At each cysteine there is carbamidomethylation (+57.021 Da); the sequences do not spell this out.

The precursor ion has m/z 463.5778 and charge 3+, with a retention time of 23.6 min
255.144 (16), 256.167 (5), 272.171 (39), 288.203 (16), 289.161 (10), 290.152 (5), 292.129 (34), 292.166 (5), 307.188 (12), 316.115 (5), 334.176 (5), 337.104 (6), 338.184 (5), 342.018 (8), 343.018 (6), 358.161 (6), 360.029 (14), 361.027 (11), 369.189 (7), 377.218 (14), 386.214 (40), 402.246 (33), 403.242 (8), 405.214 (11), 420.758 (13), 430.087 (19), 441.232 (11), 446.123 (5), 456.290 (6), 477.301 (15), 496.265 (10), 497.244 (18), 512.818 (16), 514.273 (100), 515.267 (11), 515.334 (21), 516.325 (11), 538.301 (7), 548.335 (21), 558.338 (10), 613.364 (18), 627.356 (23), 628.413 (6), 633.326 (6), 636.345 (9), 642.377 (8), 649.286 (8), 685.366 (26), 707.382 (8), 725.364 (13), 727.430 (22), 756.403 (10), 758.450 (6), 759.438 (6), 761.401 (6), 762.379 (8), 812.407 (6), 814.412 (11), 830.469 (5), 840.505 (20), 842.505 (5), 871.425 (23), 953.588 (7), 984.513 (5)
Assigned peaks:
272.171 y2 +PR
386.214 y3 +N
514.273 y4 +Q
627.356 y5 +I
756.403 y6 +E
871.425 y7 +D
984.513 y8 +I
292.129 b3 +AYG
405.214 b4 +I
633.326 b6 +ID
255.144 y2-NH3
369.189 y3-NH3
496.265 y4-H2O
497.244 y4-NH3
377.218 a4
334.176 YGI internal
358.161 IDE internal
Sequence: AYGIIDEIQNPR, probability 0.99
Mods: none; Formula: C61H97N17O20; Precursor mass error: +1.4 ppm; Intensity explained: 42%; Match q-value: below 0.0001; From protein: ATP-dependent Clp protease proteolytic subunit 2 (clpP2, Q9X5N0); Location: 184-195; Order not fixed by the main ion series: A1-G3, P11-R12

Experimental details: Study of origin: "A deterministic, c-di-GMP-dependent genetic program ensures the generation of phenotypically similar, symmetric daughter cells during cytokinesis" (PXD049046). Derived from Myxococcus xanthus. The sample: material: cells; treatment: biotin 100 µM and cephalexin 35 µg/ml; time: 4 h; medium: 1% CTT liquid medium; extract: streptavidin enrichment of biotinylated proteins, on-bead tryptic digest. The proteins were cleaved with trypsin. Measured on Orbitrap Exploris 480 (HCD).